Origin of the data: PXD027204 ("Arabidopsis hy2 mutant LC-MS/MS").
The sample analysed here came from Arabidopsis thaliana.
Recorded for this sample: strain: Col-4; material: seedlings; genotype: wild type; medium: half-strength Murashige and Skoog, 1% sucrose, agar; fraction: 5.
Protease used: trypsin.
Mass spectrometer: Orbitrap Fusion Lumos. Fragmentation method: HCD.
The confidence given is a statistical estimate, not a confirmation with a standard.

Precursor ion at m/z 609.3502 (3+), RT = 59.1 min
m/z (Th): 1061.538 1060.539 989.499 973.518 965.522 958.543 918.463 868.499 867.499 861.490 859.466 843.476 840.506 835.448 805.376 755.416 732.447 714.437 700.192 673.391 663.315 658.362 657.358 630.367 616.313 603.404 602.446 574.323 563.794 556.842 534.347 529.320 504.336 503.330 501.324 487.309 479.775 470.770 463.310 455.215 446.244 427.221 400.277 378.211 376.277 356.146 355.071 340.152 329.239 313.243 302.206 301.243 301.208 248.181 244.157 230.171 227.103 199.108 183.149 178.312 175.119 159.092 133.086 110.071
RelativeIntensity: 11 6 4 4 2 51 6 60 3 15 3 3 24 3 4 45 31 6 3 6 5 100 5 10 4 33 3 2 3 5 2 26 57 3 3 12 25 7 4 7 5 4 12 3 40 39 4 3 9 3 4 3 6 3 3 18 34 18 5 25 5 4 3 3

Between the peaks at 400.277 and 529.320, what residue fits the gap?
The interval measures 129.043 and matches glutamate (E), residue mass 129.043.

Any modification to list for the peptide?
Modified: yes (a TMT 6/10/11-plex tag on the N-terminus and a TMT 6/10/11-plex tag on K12).

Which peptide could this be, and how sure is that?
[TMT6plex]-VAEEPIPEEVQK[TMT6plex]
Match probability: 99%

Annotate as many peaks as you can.
376.28 y1
504.34 y2
603.40 y3
302.21 y3++
732.45 y4
861.49 y5
958.54 y6
479.78 y6++
329.24 b1
400.28 b2
529.32 b3
658.36 b4
755.42 b5
868.50 b6
487.31 y2-NH3
244.16 y2-NH3++
714.44 y4-H2O
843.48 y5-H2O
470.77 y6-H2O++
301.24 a1
501.32 a3
630.37 a4
840.51 a6
199.11 internal-EP-CO
227.10 internal-EP
356.15 internal-EEP
455.22 internal-PEEV
230.17 cleaved tag